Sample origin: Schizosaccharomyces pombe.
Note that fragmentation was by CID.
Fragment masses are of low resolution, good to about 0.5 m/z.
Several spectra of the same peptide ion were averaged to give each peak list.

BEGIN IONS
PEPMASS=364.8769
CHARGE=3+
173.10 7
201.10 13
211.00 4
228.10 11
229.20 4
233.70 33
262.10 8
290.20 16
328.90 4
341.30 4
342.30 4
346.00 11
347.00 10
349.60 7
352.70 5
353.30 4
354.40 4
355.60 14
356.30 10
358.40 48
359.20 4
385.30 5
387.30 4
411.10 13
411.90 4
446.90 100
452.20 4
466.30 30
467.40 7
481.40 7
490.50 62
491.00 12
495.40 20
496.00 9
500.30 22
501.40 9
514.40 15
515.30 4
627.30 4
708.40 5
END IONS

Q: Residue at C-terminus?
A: R = arginine.

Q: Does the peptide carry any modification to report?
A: No, none.

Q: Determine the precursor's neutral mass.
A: With 1.00728 as the proton mass, (m/z − 1.00728) × 3 = 1091.609 Da.

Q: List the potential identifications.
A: ISAIEIPGHR
How sure: very high, 99%
Other possibilities: nothing close

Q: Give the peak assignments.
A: 466.30 is y4, 233.70 is y4^2, 290.20 is y5^2, 708.40 is y6, 411.10 is y7^2, 446.90 is y8^2, 490.50 is y9^2, 201.10 is b2, 385.30 is b4, 514.40 is b5, 627.30 is b6, 173.10 is a2, 467.40 is y4 13C, 515.30 is b5 13C

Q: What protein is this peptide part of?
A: Uncharacterized WD repeat-containing protein C3D6.12 (SPBC3D6.12, P87177), residues 387 to 396.

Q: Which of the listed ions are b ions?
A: b2, b4, b5 and b6.